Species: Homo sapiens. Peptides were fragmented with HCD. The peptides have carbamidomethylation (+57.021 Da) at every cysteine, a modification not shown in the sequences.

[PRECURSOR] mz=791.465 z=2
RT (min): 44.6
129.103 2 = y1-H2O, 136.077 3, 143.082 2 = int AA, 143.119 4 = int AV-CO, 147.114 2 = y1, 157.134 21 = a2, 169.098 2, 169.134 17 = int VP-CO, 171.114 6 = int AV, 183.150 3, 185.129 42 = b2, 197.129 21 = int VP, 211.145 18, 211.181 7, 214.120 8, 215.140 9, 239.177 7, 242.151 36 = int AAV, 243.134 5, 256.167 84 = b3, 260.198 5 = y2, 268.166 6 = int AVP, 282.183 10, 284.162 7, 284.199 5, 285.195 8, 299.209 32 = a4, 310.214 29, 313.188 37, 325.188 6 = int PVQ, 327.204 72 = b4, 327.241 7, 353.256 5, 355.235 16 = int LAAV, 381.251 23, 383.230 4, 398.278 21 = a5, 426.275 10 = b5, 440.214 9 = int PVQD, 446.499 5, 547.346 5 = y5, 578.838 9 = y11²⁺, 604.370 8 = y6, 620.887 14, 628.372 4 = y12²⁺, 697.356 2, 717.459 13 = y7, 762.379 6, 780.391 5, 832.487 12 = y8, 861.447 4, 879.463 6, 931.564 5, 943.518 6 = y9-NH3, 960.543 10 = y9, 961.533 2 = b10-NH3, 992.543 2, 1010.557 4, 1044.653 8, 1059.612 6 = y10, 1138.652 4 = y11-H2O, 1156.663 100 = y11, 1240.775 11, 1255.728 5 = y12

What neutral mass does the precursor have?
From (m/z − 1.00728) × 2 we get 1580.915 Da.

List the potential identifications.
ALAAVPVQDLGSTVIK
How sure: near certain, 99%

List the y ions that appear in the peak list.
y1, y2, y5, y6, y7, y8, y9, y10, y11 and y12.

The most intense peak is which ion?
m/z 1156.663 is labelled y11, which refers to the last 11 residues (PVQDLGSTVIK), charge 1+.